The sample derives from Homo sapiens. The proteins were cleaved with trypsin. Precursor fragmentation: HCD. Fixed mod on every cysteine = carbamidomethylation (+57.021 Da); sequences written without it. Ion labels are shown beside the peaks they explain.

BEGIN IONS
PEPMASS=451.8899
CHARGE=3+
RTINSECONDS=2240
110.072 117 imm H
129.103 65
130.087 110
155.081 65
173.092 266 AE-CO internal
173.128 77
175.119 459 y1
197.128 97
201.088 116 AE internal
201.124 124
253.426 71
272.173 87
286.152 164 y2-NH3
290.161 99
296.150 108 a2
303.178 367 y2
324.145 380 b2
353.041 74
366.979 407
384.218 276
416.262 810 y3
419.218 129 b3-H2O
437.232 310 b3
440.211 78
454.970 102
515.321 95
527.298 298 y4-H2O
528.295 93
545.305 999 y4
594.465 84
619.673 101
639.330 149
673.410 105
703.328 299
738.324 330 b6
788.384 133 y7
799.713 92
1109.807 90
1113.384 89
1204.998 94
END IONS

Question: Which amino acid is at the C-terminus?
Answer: Arginine, i.e. R.

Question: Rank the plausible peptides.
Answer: HWLEN(deam)GAEIQR [99%]